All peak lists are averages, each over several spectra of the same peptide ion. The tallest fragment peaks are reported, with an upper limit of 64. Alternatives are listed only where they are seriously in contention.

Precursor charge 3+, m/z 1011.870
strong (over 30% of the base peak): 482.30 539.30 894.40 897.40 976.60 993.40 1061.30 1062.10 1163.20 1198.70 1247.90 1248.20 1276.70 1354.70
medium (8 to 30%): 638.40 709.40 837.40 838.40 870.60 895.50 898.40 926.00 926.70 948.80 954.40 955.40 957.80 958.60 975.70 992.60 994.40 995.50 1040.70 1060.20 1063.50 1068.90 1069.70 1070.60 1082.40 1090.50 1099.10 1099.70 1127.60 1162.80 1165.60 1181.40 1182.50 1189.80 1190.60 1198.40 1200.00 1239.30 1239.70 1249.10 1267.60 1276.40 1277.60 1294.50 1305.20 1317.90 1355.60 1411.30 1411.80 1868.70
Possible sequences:
1. NTAIGAGAGALGGAVLTDGSTLGTLGGAAVGGVIGH	90%
Modified residues: none
Elemental formula: C129H217N39O45
Calculated monoisotopic mass: 3032.5891 Da
Matched intensity: 63%
Bonds covered: 17 of 35
Protein's organism: Escherichia coli
Fragment ions: 482.30 (y5) | 539.30 (y6) | 638.40 (y7) | 709.40 (y8) | 837.40 (y10) | 838.40 (y10+i) | 870.60 (y20^2) | 894.40 (y11) | 895.50 (y11+i) | 897.40 (b11) | 898.40 (b11+i) | 926.00 (b22-H2O^2) | 954.40 (b12) | 955.40 (b12+i) | 976.60 (y22^2) | 993.40 (b13-H2O) | 1040.70 (y24^2) | 1060.20 (y25-H2O^2) | 1068.90 (y25^2) | 1082.40 (b14) | 1099.10 (b26^2) | 1127.60 (b27^2) | 1163.20 (b28^2) | 1165.60 (y14) | 1181.40 (b15) | 1182.50 (b15+i) | 1189.80 (y28^2 or b29-H2O^2) | 1198.70 (b29^2) | 1239.30 (b30-H2O^2) | 1248.20 (b30^2) | 1267.60 (b31-H2O^2) | 1276.70 (b31^2) | 1294.50 (b16) | 1305.20 (b32^2) | 1317.90 (y32^2) | 1354.70 (b33^2) | 1411.30 (b34^2)

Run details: Sample species: Escherichia coli. Fragmentation technique: CID. MS2 resolution: low (0.5 m/z tolerance).